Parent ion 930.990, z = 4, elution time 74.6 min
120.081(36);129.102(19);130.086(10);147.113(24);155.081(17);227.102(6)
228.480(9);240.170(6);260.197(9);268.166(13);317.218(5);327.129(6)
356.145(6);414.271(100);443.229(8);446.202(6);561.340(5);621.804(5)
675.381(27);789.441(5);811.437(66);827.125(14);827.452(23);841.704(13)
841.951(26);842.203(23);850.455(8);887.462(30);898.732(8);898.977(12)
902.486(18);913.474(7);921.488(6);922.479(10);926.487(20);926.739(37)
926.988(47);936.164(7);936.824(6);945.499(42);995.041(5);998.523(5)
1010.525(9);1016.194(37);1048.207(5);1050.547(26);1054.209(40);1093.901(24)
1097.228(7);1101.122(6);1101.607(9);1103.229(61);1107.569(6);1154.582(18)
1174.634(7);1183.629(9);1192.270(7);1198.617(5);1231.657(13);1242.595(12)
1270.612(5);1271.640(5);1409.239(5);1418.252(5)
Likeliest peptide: ELDSQRRPVVQVVDERVLVFNPEEPDGGFPGLK
How sure: 90%
Not ruled out: none
Molecular formula: C165H262N46O52
Bonds covered: 13 of 32
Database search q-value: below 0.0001
Peak annotations:
| m/z | ion |
|---|---|
| 414.271 | y4 |
| 811.437 | b14^2 |
| 1103.229 | b29^3 |
| 926.988 | precursor-NH3^4 M+1 |
| 945.499 | b24^3 |
| 1054.209 | b28^3 |
| 1016.194 | b26^3 |
| 926.739 | precursor-NH3^4 |
| 120.081 | immonium F |
| 887.462 | y9 |
| 675.381 | y7 |
| 1050.547 | y19^2 |
| 841.951 | y30^4 M+1 |
| 147.113 | y1 |
| 827.452 | b21^3 M+1 |
| 842.203 | y30^4 M+2 |
| 926.487 | precursor-H2O^4 |
| 129.102 | y1-H2O |
| 902.486 | b23^3 |
| 1154.582 | b31^3 |
| 155.081 | int. PG |
| 827.125 | b21^3 |
| 841.704 | y30^4 |
| 1231.657 | b21-NH3^2 |
| 268.166 | int. PGL |
| 1242.595 | y12 |
| 898.977 | y32^4 M+1 |
| 130.086 | y1-NH3 |
| 260.197 | y2 |
| 898.732 | y32^4 |
| 443.229 | b7^2 |
| 1192.270 | b32^3 |
| 1174.634 | b20-NH3^2 |
| 356.145 | int. PEE |
| 327.129 | int. PDGG |
| 227.102 | int. PE |
| 995.041 | b17-NH3^2 |
| 317.218 | y3 |
| 1409.239 | b24-NH3^2 |
| 561.340 | y5 |
| 1198.617 | y22-NH3^2 |
| 621.804 | y12^2 |

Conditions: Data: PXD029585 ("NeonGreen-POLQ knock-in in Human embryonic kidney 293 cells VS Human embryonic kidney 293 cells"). Species: Homo sapiens. Sample conditions: strain: HEK-293T; material: nuclear extract; extract: mNeonGreen-Trap immunoprecipitation. The digest was prepared with trypsin. The fragmentation method was HCD, and the measurements were made on Orbitrap Exploris 480.